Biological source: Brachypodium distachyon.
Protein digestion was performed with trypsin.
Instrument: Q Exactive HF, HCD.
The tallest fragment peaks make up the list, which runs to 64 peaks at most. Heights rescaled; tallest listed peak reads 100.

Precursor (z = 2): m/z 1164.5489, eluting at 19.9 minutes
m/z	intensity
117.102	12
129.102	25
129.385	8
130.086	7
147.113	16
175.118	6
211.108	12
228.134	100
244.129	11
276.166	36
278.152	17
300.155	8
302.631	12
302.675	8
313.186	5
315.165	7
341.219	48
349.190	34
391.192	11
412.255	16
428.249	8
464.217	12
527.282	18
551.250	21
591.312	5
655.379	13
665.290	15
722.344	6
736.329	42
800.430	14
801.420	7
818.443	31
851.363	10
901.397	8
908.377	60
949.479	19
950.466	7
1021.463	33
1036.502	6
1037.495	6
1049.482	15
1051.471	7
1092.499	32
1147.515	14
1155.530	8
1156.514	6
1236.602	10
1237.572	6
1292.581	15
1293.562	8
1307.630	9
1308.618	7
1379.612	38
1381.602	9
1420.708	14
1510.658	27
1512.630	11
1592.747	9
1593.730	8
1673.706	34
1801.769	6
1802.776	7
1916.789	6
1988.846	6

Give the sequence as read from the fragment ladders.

At charge 2+, a precursor m/z of 1164.5489 gives a neutral mass of 2327.083 Da.

y ladder from the C-terminus, baseline water + proton = 19.018:
y1 147.113: +128.095 = K
y2 278.152: +131.039 = M
y3 349.190: +71.038 = A
y4 464.217: +115.027 = D
y5 551.250: +87.033 = S
y6 665.290: +114.040 = N
y7 736.329: +71.039 = A
y8 851.363: +115.034 = D
y9 908.377: +57.014 = G
y10 1021.463: +113.086 = L/I
y11 1092.499: +71.036 = A
y13 1292.581: +200.082 = maybe A + E; order not shown
y14 1379.612: +87.031 = S
y15 1510.658: +131.046 = M
y16 1673.706: +163.048 = Y
Between the last y ion and the whole peptide (MH+): 654.38 = a stretch that the mass alone does not identify

The b ladder begins at 1.007 (a proton) and is read from the N-terminus:
b2 228.134: +227.127 = maybe A + R, or L/I + N, or Q + V; order not shown
b3 341.219: +113.085 = L/I
b4 412.255: +71.036 = A
b5 527.282: +115.027 = D
b6 655.379: +128.097 = K
b7 818.443: +163.064 = Y
b8 949.479: +131.036 = M
b9 1036.502: +87.023 = S
b? 1307.630: +271.128 = maybe D + R; order not shown
b? 1420.708: +113.078 = L/I
b? 1592.747: +172.039 = maybe D + G; order not shown

Partial sequence: {227.127}LADKYMS{200.082}ALGDANSDAMK. Any L could be I.

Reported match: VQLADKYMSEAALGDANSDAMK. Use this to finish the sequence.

227.127 Da is VQ, whose residues add up to 227.127.
200.082 Da is EA, whose residues add up to 200.080.
The peptide's calculated mass is 2327.077 Da.

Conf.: 0.99
Identified fragments: 228.134 (b2), 908.377 (y9), 341.219 (b3), 736.329 (y7), 1379.612 (y14), 1673.706 (y16), 349.190 (y3), 1021.463 (y10), 1092.499 (y11), 818.443 (b7), 1510.658 (y15), 129.102 (y1-H2O), 551.250 (y5), 949.479 (b8), 527.282 (b5), 278.152 (y2), 412.255 (b4), 147.113 (y1), 1292.581 (y13), 665.290 (y6), 800.430 (b7-H2O), 1420.708 (b13), 655.379 (b6), 211.108 (b2-NH3), 464.217 (y4), 244.129 (int DK), 851.363 (y8), 1236.602 (b11), 1592.747 (b15), 1307.630 (b12), 300.155 (int LAD), 1155.530 (parent-H2O++), 428.249 (int LADK), 801.420 (b7-NH3), 130.086 (y1-NH3), 315.165 (int ADK), 1036.502 (b9), 313.186 (int QLA)